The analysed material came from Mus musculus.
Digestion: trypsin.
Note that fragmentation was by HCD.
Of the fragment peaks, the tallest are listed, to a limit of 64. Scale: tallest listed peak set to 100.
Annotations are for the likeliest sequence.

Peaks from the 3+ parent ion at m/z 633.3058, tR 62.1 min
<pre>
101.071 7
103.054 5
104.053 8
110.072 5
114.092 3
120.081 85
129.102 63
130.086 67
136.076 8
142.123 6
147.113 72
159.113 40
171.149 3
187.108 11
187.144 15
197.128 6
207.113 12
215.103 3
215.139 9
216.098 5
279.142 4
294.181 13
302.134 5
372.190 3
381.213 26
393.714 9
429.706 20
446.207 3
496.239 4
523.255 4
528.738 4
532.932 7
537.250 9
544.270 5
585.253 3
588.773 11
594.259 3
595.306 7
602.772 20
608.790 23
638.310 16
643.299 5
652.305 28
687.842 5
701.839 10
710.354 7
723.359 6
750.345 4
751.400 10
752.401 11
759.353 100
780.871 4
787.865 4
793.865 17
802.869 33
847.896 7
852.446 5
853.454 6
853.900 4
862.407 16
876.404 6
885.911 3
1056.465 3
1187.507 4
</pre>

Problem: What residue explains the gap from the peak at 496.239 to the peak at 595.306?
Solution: Gap: 99.067 | Match: valine (V) | Residue mass: 99.068

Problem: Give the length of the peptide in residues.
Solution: Peptide length = 16 residues.

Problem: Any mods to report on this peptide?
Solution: None to report.

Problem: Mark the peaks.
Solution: 147.113 is y1 +K, 294.181 is y2 +F, 381.213 is y3 +S, 496.239 is y4 +D, 595.306 is y5 +V, 532.932 is y13+++, 187.108 is b2 +SV, 302.134 is b3 +D, 372.190 is b6++ +ERR, 429.706 is b7++ +D, 537.250 is b9++ +SQ, 602.772 is b10++ +M, 652.305 is b11++ +V, 701.839 is b12++ +V, 759.353 is b13++ +D, 802.869 is b14++ +S, 876.404 is b15++ +F, 129.102 is y1-H2O, 130.086 is y1-NH3, 847.896 is y14-NH3++, 1056.465 is b9-NH3, 528.738 is b9-NH3++, 1187.507 is b10-NH3, 594.259 is b10-NH3++, 643.299 is b11-H2O++, 750.345 is b13-H2O++, 793.865 is b14-H2O++, 159.113 is a2, 215.103 is int VD, 216.098 is int SQ, 446.207 is int SQMV, 101.071 is Imm-Q, 104.053 is Imm-M, 120.081 is Imm-F

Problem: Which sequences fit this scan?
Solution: SVDERRDSQMVVDSFK
Conf.: 0.99